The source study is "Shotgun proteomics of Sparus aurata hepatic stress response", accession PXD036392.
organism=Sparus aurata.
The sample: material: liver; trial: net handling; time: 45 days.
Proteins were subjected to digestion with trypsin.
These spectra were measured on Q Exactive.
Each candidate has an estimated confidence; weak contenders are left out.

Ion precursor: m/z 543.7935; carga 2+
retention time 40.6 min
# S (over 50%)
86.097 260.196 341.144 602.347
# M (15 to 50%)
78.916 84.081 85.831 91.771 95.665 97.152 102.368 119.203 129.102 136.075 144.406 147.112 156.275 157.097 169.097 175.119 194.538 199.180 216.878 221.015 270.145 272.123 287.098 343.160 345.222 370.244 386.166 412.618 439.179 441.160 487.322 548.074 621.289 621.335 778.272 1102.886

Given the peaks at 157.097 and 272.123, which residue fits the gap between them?
Gap: 115.026 | Match: aspartate (D) | Residue mass: 115.027

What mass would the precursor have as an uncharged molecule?
1085.572 Da, i.e. (m/z − 1.00728) × 2.

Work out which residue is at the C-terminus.
K, lysine.

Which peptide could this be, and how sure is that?
1. VGDNVDVQIK (confidence 0.99)

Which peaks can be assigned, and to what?
* 84.081 = K-17 immonium
* 86.097 = L/I immonium
* 129.102 = a(2)
* 147.112 = y(1)
* 157.097 = b(2)
* 260.196 = y(2)
* 272.123 = b(3)
* 287.098 = int. GDN
* 343.160 = int. DVQ
* 370.244 = y(3)-18
* 386.166 = b(4)
* 487.322 = y(4)
* 602.347 = y(5)

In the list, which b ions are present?
b2, b3 and b4.

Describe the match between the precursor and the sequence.
The computed m/z is 543.7931; the error is therefore +0.7 ppm.

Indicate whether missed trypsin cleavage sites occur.
Zero.